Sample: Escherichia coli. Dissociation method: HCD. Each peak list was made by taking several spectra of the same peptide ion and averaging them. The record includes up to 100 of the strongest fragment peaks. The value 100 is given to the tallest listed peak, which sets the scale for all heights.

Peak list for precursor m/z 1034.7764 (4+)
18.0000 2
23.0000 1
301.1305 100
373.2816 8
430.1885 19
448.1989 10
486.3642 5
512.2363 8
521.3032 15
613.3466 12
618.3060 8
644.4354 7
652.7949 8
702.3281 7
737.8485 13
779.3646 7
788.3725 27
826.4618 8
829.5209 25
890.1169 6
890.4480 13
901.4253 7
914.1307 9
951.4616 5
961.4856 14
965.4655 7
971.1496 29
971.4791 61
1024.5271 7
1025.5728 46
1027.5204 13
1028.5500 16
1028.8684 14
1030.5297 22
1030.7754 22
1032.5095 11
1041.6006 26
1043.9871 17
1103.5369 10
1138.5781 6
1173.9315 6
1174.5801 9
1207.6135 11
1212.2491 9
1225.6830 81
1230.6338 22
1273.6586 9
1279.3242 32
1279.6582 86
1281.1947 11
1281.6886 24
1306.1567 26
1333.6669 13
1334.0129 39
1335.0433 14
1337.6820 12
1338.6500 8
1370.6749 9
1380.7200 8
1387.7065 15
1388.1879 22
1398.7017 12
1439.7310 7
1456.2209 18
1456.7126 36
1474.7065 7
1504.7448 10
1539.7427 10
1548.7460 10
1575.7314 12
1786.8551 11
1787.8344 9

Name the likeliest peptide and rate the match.
HYFGINWDRDVATPEVADIRNVVAGDPSPDGQGTLLIK, 0.99

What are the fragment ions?
301.1305,b2
373.2816,y3
430.1885,b3-H2O
448.1989,b3
486.3642,y4
512.2363,internal PEVAD
521.3032,y10(2+)
613.3466,y12(2+)
618.3060,b5
644.4354,y6
652.7949,b10(2+)
702.3281,b11(2+)
737.8485,b12(2+)
779.3646,b13-H2O(2+)
788.3725,b13(2+)
829.5209,y8
890.1169,b23(3+)
890.4480,b23(3+) iso1
901.4253,b15(2+)
971.1496,b26(3+)
971.4791,b26(3+) iso1
1025.5728,y20(2+)
1030.5297,precursor-NH3(4+)
1030.7754,precursor-NH3(4+) iso1
1032.5095,b28(3+)
1041.6006,y10
1043.9871,b18(2+)
1225.6830,y12
1279.3242,y36(3+)
1279.6582,y36(3+) iso1
1281.1947,y25(2+)
1281.6886,y25(2+) iso1
1333.6669,y37(3+)
1334.0129,y37(3+) iso1
1380.7200,y14-NH3
1398.7017,b25(2+)
1456.2209,b26(2+)
1456.7126,b26(2+) iso1
1474.7065,b12
1504.7448,b27(2+)
1539.7427,b28-NH3(2+)
1575.7314,b13

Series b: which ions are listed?
b2, b3, b5, b10, b11, b12, b13, b15, b18, b23, b25, b26, b27 and b28.

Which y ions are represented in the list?
y3, y4, y6, y8, y10, y12, y20, y25, y36 and y37.